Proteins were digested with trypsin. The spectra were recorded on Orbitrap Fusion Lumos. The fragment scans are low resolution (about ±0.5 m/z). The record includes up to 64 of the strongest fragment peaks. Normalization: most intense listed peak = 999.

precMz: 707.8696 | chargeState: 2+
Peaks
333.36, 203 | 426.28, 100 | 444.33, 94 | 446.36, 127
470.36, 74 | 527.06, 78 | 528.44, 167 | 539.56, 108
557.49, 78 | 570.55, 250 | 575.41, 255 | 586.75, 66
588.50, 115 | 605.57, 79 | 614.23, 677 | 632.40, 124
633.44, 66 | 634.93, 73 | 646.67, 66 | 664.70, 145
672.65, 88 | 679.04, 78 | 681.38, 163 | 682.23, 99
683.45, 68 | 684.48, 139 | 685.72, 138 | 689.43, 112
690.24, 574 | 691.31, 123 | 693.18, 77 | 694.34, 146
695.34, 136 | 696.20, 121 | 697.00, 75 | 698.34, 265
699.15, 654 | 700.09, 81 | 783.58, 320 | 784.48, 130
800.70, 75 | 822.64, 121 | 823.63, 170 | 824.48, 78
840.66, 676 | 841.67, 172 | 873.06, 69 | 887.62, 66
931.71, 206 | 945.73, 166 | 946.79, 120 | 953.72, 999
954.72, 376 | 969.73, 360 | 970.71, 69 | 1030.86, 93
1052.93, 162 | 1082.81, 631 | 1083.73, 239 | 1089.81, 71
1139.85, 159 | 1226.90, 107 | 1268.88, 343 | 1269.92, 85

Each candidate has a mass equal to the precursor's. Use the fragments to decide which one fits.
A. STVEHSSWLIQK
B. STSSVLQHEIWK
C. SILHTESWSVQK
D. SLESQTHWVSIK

Answer: B (STSSVLQHEIWK).

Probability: 0.99
Ion assignments:
953.72,y7
614.23,y10^2+
840.66,y6
699.15,precursor-H2O^2+
1082.81,b10
954.72,y7 isotope
969.73,b9
1268.88,b11
575.41,y4 or b6
570.55,y9^2+
1083.73,b10 isotope
333.36,y2
841.67,y6 isotope
823.63,b8-NH3 or y6-NH3
1052.93,y8
1139.85,y9
664.70,y11^2+
446.36,y3
822.64,b8-H2O or y6-H2O
1226.90,y10
444.33,b5-H2O
1269.92,b11 isotope
527.06,y8^2+
970.71,b9 isotope